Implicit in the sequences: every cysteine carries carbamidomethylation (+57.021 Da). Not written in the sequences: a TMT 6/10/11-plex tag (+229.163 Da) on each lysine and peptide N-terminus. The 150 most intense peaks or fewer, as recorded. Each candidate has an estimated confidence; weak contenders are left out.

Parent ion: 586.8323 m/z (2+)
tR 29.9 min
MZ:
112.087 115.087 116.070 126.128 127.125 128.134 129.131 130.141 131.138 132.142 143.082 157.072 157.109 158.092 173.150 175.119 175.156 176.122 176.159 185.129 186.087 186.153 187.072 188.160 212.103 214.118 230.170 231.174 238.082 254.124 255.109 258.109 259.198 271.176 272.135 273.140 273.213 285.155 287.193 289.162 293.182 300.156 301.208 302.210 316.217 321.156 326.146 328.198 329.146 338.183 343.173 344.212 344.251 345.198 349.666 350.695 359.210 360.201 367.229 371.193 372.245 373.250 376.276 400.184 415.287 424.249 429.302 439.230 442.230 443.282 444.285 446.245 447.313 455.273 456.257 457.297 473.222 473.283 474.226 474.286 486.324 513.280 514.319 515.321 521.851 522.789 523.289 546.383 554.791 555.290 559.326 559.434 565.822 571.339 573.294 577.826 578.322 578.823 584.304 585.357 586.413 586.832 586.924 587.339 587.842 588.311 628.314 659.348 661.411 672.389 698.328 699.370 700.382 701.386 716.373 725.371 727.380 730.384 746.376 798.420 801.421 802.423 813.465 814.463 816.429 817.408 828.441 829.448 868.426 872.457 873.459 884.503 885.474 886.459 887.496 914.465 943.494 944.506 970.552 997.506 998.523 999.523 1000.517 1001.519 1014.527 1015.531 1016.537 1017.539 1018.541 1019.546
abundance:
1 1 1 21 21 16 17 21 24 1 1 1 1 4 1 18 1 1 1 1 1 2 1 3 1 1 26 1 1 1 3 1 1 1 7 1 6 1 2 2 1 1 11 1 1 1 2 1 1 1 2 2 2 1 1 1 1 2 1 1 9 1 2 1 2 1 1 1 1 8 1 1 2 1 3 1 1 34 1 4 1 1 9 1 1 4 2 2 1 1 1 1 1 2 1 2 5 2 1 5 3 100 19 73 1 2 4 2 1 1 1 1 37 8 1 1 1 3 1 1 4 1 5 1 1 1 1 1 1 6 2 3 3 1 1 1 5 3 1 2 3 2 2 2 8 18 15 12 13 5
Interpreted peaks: 112.087 imm R-NH3, 115.087 internal AA-CO, 126.128 tag reporter, 127.125 tag reporter, 128.134 tag reporter, 129.131 tag reporter, 130.141 tag reporter, 131.138 tag reporter, 132.142 tag reporter isotope, 143.082 internal AA, 157.109 y1-H2O, 158.092 y1-NH3, 175.119 y1, 176.122 y1 isotope, 185.129 internal LA, 186.087 internal AN, 187.072 internal AD, 214.118 internal AAA, 230.170 whole tag, 231.174 whole tag isotope, 258.109 internal AAD, 272.135 y2-NH3, 273.140 y2-NH3 isotope, 273.213 a1, 285.155 internal AAAA, 289.162 y2, 300.156 internal ADL, 301.208 b1, 302.210 b1 isotope, 329.146 internal AAAD, 343.173 y3-NH3, 344.251 a2, 360.201 y3, 371.193 internal AADL, 372.245 b2, 373.250 b2 isotope, 415.287 a3, 443.282 b3, 444.285 b3 isotope, 455.273 y4-H2O, 456.257 y4-NH3, 473.283 y4, 474.286 y4 isotope, 486.324 a4, 514.319 b4, 515.321 b4 isotope, 577.826 prec-H2O^2, 578.322 prec-NH3^2, 578.823 prec-NH3^2 isotope, 586.832 prec^2, 587.339 prec^2 isotope, 587.842 prec^2 2nd isotope, 659.348 y6, 672.389 a6, 700.382 b6, 701.386 b6 isotope, 730.384 y7, 801.421 y8, 802.423 y8 isotope, 813.465 b7, 814.463 b7 isotope, 872.457 y9, 873.459 y9 isotope, 884.503 b8
Assignment: AAAAADLANR (0.99)
Mass error: -1.0 ppm | Intensity explained: 73% | Order not shown by the fragments: A5-D6
Probably co-isolated: GPEDVAK, 2+, precursor 587.35. Ions: 376.276 y1, 447.313 y2, 546.383 y3, 628.314 b4, 661.411 y4, 727.380 b5, 798.420 b6

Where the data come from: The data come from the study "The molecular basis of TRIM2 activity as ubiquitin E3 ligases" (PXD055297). Organisms in this study: Homo sapiens and Mus musculus. Recorded for this sample: method: TMT isobaric labelling, high pH reversed-phase fractionation, nanoLC-MS/MS DDA; fraction: fraction 7. Proteins were proteolysed with trypsin. Peptide fragmentation: HCD.